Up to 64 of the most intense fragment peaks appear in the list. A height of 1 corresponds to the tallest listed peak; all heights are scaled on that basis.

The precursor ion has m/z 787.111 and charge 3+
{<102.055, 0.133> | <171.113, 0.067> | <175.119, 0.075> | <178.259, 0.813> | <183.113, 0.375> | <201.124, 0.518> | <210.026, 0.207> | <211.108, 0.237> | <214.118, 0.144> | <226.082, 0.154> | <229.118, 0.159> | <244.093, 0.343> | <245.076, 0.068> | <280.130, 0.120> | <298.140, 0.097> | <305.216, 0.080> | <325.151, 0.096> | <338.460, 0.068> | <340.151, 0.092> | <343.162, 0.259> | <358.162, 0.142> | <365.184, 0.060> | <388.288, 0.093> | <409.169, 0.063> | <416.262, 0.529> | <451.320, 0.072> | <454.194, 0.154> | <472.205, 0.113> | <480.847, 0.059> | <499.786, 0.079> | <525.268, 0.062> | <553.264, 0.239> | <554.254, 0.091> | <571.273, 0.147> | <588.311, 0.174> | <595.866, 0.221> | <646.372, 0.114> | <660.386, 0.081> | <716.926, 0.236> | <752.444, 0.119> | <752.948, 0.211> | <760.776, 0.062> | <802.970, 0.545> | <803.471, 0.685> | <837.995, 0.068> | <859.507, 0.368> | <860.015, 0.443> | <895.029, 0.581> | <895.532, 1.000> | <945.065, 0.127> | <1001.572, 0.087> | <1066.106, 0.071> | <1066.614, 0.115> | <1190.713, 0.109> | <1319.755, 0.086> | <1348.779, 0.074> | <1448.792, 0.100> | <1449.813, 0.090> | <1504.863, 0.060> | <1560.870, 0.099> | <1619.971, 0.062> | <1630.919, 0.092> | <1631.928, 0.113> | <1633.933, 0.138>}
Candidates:
* EVENVAITALEGLK[TMTpro]GDLAGR: 99%
PTMs: a TMTpro tag on K14; Formula: C96[13C]7H176N26[15N]2O34; Monoisotopic mass: 2358.3079 Da; Cleavages seen: 13 of 19; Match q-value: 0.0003; Source protein: Creatine kinase S-type, mitochondrial (Ckmt2, Q6P8J7); Organism: Mus musculus; Measured neutral mass: 2358.311 Da; Order not shown by the fragments: E1-V2, G12-K14, G15-D16, L17-G19
Matched peaks: y(15)²⁺+i (895.53), y(13)²⁺+i (803.47), y(15)²⁺ (895.03), y(13)²⁺ (802.97), y(4) (416.26), a(2) (201.12), y(14)²⁺+i (860.02), y(14)²⁺ (859.51), EN internal (244.09), VEN internal (343.16), b(5)-H2O (553.26), b(2)-H2O (211.11), y(11)²⁺ (716.93), y(9)²⁺ (595.87), y(12)²⁺+i (752.95), y(6) (588.31), b(2) (229.12), EN-H2O internal (226.08), b(4)-H2O (454.19), b(5) (571.27), NV internal (214.12), b(3) (358.16), a(1) (102.06), y(12)²⁺ (752.44), y(18)²⁺+i (1066.61), b(4) (472.21), y(9) (1190.71), VEN-H2O internal (325.15), b(3)-H2O (340.15), y(10) (1319.76), y(10)²⁺ (660.39), whole tag (305.22), y(1) (175.12), y(18)²⁺ (1066.11), VA internal (171.11)

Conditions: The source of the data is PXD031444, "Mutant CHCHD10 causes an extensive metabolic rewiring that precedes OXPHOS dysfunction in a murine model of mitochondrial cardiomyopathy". Species of origin: Mus musculus. Sample details: material: heart. Proteins were proteolysed with trypsin. Precursors were fragmented using HCD; instrument: Orbitrap Fusion Lumos.